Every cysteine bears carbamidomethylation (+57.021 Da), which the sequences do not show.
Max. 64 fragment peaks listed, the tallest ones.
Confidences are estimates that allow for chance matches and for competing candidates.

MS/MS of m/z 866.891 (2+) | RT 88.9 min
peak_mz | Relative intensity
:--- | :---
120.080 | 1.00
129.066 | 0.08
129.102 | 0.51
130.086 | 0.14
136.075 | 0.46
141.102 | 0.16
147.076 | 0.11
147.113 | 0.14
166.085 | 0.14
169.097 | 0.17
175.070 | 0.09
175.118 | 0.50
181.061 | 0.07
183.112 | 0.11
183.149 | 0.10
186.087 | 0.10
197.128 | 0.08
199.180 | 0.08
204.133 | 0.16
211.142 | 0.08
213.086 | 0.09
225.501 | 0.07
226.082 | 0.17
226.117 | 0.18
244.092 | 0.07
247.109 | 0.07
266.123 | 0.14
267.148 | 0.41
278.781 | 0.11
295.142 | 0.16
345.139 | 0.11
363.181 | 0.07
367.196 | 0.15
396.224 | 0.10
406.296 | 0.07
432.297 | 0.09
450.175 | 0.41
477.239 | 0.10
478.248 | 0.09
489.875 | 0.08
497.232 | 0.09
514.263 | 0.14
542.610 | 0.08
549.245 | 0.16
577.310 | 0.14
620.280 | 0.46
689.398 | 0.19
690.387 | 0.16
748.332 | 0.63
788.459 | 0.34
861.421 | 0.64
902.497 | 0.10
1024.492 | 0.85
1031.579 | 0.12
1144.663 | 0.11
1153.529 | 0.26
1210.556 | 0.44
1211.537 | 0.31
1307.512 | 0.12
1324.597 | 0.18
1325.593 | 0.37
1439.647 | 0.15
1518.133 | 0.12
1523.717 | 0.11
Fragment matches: y1 (175.118), y3 (450.175), y4 (549.245), y5 (620.280), y6 (748.332), y7 (861.421), y8 (1024.492), y9 (1153.529), y10 (1210.556), y11 (1324.597), b2 (295.142), a2 (267.148), imm F (120.080), imm Y (136.075)
Shortlist:
* FFNNGEYIQAVCDR, probability 99%
Modifications: only the fixed ones; Elemental formula: C76H109N21O24S; Monoisotopic mass: 1731.7675 Da; Intensity explained: 49%; Bond coverage: 11 of 13; From protein: Alpha-1,4 glucan phosphorylase (MEDL_3812, A0A8S3PZL0); Protein positions: 237-250

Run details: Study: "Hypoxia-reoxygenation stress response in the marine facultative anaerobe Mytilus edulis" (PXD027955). Species of origin: Mytilus edulis. Experimental condition: material: digestive gland mitochondria; extract: phosphoprotein enrichment; treatment: normoxic control. Proteins were digested with trypsin. Instrument of acquisition: Q Exactive.